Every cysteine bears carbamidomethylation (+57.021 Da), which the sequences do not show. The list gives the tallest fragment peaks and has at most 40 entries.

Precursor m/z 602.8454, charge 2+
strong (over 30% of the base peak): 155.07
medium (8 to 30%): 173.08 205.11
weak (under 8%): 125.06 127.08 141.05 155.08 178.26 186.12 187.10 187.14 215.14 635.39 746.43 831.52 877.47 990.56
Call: TIIMWK[Carbamyl]LTR (confidence 0.35)
Neutral mass: 1203.676 Da
Explained peaks:
187.14,a2
990.56,y7
215.14,b2
877.47,y6
746.43,y5

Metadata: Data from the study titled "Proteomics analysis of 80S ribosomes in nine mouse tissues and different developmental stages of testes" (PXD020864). The sample is from Mus musculus. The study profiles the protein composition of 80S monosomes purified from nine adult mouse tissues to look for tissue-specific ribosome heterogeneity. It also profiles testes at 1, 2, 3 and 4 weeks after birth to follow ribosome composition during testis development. The sample: material: liver; time: adult; extract: 80S ribosome (monosome) proteins. The digest was prepared with trypsin. The mass spectrometer used was Orbitrap Fusion Lumos, with HCD as the fragmentation method.